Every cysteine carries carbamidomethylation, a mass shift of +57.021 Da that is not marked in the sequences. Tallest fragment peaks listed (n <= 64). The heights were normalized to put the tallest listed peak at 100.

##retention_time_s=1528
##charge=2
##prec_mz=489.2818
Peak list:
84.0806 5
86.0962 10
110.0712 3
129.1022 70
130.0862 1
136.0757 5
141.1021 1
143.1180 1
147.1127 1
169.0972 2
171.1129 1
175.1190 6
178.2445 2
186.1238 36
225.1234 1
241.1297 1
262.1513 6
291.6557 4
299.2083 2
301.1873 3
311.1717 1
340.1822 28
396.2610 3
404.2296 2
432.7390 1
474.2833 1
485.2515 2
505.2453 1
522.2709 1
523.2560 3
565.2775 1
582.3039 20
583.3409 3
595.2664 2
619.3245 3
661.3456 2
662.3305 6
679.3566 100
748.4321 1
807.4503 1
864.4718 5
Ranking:
* LGKPPFYR 0.99
PTMs: none
Chemical formula: C48H72N12O10
Calculated mass: 976.5494 Da
Backbone bonds with an ion: 6 of 7
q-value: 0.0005
Protein: Lon protease (lon, A0A2M8TTH5)
Protein positions: 606-613
Species: Prevotella intermedia
Termini: one end was not made by the enzyme
Residues whose order the peaks leave open: F6-Y7
Annotation:
* 679.3566 = y5+
* 186.1238 = internal GK
* 340.1822 = y5++
* 582.3039 = y4+
* 86.0962 = imm(L/I)
* 175.1190 = y1+
* 662.3305 = y5-NH3+
* 84.0806 = imm(K-NH3)
* 864.4718 = y7+
* 136.0757 = imm(Y)
* 291.6557 = y4++
* 396.2610 = b4+
* 299.2083 = b3+
* 404.2296 = y6++
* 485.2515 = y3+
* 505.2453 = internal PPFY
* 171.1129 = b2+
* 807.4503 = y6+
* 565.2775 = y4-NH3+
* 432.7390 = y7++
* 143.1180 = a2+

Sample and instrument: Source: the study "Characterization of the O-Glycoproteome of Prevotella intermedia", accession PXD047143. Sampled organism(s): Prevotella intermedia ATCC 25611 = DSM 20706. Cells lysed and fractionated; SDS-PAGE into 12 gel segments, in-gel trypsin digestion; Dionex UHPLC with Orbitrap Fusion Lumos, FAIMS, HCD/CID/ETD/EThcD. Conditions of this sample: strain: ATCC 25611. Digestion of the proteins employed trypsin. Peptides were fragmented with HCD and the spectra were recorded on Orbitrap Fusion Lumos.